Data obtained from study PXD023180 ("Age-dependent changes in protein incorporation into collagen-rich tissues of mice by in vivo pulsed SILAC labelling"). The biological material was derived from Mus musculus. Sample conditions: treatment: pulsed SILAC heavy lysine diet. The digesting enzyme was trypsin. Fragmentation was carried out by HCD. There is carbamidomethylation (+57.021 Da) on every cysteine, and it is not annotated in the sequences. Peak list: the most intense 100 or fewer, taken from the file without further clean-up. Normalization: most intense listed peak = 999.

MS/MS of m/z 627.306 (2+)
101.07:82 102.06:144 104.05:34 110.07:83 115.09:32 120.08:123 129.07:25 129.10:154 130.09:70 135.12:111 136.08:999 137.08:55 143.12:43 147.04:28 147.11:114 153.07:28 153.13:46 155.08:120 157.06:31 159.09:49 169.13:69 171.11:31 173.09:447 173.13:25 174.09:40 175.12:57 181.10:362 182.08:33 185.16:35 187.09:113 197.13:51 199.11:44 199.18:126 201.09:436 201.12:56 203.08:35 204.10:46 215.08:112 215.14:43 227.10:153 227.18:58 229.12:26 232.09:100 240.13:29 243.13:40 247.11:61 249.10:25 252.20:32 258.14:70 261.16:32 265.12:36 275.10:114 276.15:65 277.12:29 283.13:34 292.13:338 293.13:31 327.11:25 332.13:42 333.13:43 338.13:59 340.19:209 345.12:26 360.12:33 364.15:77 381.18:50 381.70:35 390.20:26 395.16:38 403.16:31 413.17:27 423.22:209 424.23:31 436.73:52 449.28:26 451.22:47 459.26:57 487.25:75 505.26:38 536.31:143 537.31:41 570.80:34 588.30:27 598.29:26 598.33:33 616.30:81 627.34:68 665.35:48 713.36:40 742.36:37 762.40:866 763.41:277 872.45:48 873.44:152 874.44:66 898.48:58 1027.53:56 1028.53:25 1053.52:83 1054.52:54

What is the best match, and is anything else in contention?
AEYQPELFEK
Estimated confidence: 0.99

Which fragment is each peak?
147.11: y1
276.15: y2
423.22: y3
536.31: y4
665.35: y5
762.40: y6
381.70: y6++
1053.52: y8
201.09: b2
364.15: b3
129.10: y1-H2O
130.09: y1-NH3
258.14: y2-H2O
872.45: y7-H2O
873.44: y7-NH3
436.73: y7-H2O++
173.09: a2
199.11: PE-CO internal
215.14: EL-CO internal
227.10: PE internal
243.13: EL internal
261.16: LF internal
277.12: FE internal
292.13: YQ internal
340.19: PEL internal
390.20: ELF internal
487.25: PELF internal
616.30: PELFE internal
101.07: imm Q
102.06: imm E
120.08: imm F
136.08: imm Y
137.08: imm Y 13C
293.13: YQ internal 13C
424.23: y3 13C
537.31: y4 13C
763.41: y6 13C
874.44: y7-NH3 13C
1054.52: y8 13C